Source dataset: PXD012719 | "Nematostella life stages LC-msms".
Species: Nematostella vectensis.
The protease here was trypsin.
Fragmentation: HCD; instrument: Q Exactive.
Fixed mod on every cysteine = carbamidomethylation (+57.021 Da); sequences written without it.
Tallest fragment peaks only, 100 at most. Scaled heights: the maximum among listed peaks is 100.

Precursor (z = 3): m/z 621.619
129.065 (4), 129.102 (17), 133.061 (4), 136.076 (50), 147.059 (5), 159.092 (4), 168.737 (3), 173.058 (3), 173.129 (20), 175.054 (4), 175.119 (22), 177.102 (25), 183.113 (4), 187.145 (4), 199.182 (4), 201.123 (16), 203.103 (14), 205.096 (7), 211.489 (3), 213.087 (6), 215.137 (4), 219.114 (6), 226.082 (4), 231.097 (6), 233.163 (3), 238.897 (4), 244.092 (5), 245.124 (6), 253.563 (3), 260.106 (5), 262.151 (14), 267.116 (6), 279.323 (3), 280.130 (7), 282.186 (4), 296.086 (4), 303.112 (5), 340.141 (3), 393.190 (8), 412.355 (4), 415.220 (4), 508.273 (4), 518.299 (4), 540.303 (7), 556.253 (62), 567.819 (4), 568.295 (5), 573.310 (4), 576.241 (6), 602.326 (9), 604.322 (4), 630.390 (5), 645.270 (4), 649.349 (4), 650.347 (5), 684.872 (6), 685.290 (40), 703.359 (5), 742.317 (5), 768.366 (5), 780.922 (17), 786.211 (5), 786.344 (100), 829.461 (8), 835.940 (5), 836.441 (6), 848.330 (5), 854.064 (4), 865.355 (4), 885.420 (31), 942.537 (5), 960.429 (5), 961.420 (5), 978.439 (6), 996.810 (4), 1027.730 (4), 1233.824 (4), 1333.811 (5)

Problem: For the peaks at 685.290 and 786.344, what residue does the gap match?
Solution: The residue matching the gap of 101.054 is threonine (T), residue mass 101.048.

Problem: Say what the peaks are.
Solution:
Y immonium: 136.08
SL-CO internal: 173.13
y(1): 175.12
a(2): 177.10
SL-H2O internal: 183.11
SL internal: 201.12
TE-CO internal: 203.10
b(2): 205.10
TE-H2O internal: 213.09
TE internal: 231.10
DQ internal: 244.09
y(2)-NH3: 245.12
QM internal: 260.11
y(2): 262.15
y(3): 393.19
y(4): 556.25
b(5): 576.24
y(5): 685.29
y(6): 786.34
b(8)-NH3: 848.33
b(8): 865.36
y(7): 885.42
b(9)-H2O: 960.43
b(9)-NH3: 961.42
b(9): 978.44

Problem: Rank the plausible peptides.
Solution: {"GFDQQMASLVTEYMSR": "99%"}

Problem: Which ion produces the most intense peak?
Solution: The signal at m/z 786.344 is annotated y(6): the last 6 residues (TEYMSR), charge 1+.

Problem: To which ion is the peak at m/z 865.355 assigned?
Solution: m/z 865.355 is due to b(8), that is, the first 8 residues (GFDQQMAS), charge 1+.

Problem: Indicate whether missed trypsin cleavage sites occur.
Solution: It has none.